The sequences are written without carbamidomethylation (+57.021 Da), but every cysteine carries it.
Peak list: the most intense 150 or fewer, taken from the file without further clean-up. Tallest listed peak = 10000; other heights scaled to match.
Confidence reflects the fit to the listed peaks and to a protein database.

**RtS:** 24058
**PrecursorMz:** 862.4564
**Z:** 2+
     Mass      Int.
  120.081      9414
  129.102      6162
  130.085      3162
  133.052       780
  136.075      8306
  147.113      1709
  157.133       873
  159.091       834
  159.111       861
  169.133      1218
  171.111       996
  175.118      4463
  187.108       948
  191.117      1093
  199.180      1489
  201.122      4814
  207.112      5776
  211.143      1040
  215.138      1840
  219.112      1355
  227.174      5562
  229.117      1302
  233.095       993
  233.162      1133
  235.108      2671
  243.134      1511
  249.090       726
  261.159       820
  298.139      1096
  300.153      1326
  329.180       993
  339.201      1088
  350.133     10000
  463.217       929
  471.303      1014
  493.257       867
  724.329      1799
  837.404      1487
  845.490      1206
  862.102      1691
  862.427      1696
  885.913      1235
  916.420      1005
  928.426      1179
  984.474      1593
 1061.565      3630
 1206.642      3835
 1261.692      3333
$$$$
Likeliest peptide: SFDISLSEIITEELK
Posterior probability: 0.99
Next best: none
PTMs: none | Theoretical neutral mass: 1722.8927 Da | Mass error: +3.2 ppm | Backbone bonds with an ion: 7 of 14 | Protein: Glutathione reductase (TRIADDRAFT_52087, B3RLQ8) | Location: 208-222 | Precursor neutral mass: 1722.898 Da
What each peak is: 120.081 Imm-F, 129.102 y1-H2O, 130.085 y1-NH3, 147.113 y1, 199.180 internal II-CO, 201.122 internal IS, 207.112 a2, 215.138 internal IT, 227.174 internal II, 229.117 internal DI, 235.108 b2, 243.134 internal EI, 350.133 b3, 463.217 b4, 845.490 y7, 1061.565 y9, 1206.642 b11, 1261.692 y11

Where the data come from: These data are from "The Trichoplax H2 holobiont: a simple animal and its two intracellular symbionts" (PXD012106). Sample species: Trichoplax sp. H2. Protease used: trypsin. These are HCD spectra acquired on Q Exactive.